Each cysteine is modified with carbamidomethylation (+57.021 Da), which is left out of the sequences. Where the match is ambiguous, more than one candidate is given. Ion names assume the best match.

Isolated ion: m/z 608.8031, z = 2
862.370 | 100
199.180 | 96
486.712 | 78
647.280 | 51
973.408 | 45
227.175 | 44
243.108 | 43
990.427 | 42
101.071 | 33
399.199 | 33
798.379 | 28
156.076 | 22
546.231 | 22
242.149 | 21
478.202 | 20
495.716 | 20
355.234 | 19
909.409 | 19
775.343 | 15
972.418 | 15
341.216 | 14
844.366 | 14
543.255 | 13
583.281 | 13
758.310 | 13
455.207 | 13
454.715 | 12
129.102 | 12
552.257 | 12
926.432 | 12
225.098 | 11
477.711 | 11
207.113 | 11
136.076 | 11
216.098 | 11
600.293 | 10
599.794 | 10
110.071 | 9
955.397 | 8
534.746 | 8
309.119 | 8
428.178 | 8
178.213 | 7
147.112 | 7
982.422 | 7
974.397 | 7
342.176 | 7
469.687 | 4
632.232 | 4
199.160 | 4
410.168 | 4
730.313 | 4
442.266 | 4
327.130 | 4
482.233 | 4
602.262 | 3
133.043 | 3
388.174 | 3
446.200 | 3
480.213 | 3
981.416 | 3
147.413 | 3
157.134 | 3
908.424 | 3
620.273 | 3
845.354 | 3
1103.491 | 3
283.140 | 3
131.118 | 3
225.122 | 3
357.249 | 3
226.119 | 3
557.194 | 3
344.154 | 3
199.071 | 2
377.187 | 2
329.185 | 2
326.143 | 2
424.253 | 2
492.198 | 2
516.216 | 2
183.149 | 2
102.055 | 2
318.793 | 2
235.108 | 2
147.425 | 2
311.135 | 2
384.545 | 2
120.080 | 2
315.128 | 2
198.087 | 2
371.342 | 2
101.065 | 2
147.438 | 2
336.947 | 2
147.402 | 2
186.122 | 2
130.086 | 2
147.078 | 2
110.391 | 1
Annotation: 156.08 -> y1 +H, 243.11 -> y2 +S, 342.18 -> y3 +V, 399.20 -> y4 +G, 546.23 -> y5 +M[+15.9949], 647.28 -> y6 +T, 775.34 -> y7 +Q, 388.17 -> y7²⁺, 862.37 -> y8 +S, 990.43 -> y9 +Q, 495.72 -> y9²⁺, 552.26 -> y10²⁺ +L, 227.18 -> b2 +LL, 355.23 -> b3 +Q, 442.27 -> b4 +S, 225.10 -> y2-H2O, 482.23 -> y5-CH4SO, 583.28 -> y6-CH4SO, 758.31 -> y7-NH3, 798.38 -> y8-CH4SO, 844.37 -> y8-H2O, 845.35 -> y8-NH3, 926.43 -> y9-CH4SO, 972.42 -> y9-H2O, 973.41 -> y9-NH3, 486.71 -> y9-H2O²⁺, 543.26 -> y10-H2O²⁺, 424.25 -> b4-H2O, 199.18 -> a2, 599.79 -> precursor-H2O²⁺, 600.29 -> precursor-NH3²⁺, 198.09 -> internal QS-H2O, 216.10 -> internal QS, 242.15 -> internal LQ, 326.14 -> internal QSQ-H2O, 329.19 -> internal LQS, 344.15 -> internal QSQ, 101.07 -> immonium Q, 110.07 -> immonium H, 974.40 -> y9-NH3 iso1
Putative peptide: LLQSQTM[+15.9949]GVSH, 0.99
Elemental formula: C50H85N15O18S; Mass error: -0.1 ppm; Share of listed intensity explained: 75%; Cleavages seen: 10 of 10; Observed mass: 1215.592 Da; Residues whose order the peaks leave open: none

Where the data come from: Experimental condition: run type: standard; material: synthetic tryptic peptide pool. Mass spectrometer: Orbitrap Fusion ETD. Fragmentation method: HCD. The sample consists of synthetic peptides.